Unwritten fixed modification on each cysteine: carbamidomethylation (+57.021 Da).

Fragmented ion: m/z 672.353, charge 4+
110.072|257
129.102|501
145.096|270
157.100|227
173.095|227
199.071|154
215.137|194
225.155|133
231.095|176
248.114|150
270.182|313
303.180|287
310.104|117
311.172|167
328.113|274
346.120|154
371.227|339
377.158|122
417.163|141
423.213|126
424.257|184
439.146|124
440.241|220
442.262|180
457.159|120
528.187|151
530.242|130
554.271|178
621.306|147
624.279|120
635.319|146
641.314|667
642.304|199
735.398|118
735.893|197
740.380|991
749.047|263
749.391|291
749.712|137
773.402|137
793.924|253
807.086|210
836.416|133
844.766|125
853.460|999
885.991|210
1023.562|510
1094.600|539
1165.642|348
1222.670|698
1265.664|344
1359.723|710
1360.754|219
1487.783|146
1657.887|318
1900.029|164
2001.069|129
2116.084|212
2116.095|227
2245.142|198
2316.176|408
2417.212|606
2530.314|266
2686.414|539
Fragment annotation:
303.180,y(3) +GAR
440.241,y(4) +H
554.271,y(5) +N
641.314,y(6) +S
740.380,y(7) +V
853.460,y(8) +I
1023.562,y(10) +GI
1094.600,y(11) +A
1165.642,y(12) +A
1222.670,y(13) +G
1359.723,y(14) +H
1487.783,y(15) +Q
793.924,y(16)++ +V
1657.887,y(17) +A
885.991,y(18)++ +L
1900.029,y(19) +E
2001.069,y(20) +T
2116.095,y(21) +D
2245.142,y(22) +E
749.047,y(22)+++
2316.176,y(23) +A
2417.212,y(24) +T
2530.314,y(25) +I
1265.664,y(25)++
157.100,b(2) +GV
270.182,b(3) +I
371.227,b(4) +T
442.262,b(5) +A
423.213,y(4)-NH3
624.279,y(6)-NH3
735.398,y(15)-H2O++
735.893,y(15)-NH3++
424.257,b(5)-H2O
129.102,a(2)
215.137,int(IT)
417.163,int(TAED)
110.072,immonium H
Shortlist:
#1 GVITAEDTELAVQHGAAGIIVSNHGAR, 0.99
PTMs: none; Molecular formula: C114H188N36O39; Calculated mass: 2685.3834 Da; Matched intensity: 72%; Bonds covered: 22 of 26; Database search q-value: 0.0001; Measured neutral mass: 2685.383 Da

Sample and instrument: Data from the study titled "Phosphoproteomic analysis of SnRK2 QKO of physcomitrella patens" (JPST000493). Recorded for this sample: organism: Physcomitrella patens. For digestion, trypsin was used. Data were collected on TripleTOF 5600.